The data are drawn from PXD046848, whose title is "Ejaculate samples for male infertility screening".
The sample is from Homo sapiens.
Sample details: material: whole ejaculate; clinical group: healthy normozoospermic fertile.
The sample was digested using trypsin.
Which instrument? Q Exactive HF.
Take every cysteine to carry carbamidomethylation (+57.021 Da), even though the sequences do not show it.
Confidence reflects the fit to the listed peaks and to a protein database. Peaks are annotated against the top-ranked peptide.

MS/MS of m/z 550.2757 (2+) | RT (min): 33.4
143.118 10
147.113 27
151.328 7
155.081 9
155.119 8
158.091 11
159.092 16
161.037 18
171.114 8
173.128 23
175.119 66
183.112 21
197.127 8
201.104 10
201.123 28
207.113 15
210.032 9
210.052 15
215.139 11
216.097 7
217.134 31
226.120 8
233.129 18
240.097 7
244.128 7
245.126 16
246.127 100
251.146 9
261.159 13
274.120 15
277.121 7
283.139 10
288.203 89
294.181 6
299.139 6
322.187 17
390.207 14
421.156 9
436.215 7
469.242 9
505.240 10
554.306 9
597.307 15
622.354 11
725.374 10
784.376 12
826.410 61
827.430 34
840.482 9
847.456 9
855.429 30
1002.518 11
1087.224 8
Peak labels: y1 (175.119); y2 (322.187); y4 (597.307); y5 (725.374); y6 (826.410); b2 (274.120); y1-NH3 (158.091); a2 (246.127); internal TQQF (505.240)
Top hit: CITQQFFR, 0.90
PTMs: only the fixed ones
Molecular formula: C49H74N14O13S
Theoretical neutral mass: 1098.5280 Da
Matched intensity: 32%
Backbone bonds with an ion: 5 of 7
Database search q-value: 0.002
Protein's organism: Homo sapiens
Observed mass: 1098.537 Da
Order not shown by the fragments: C1-I2, Q5-F6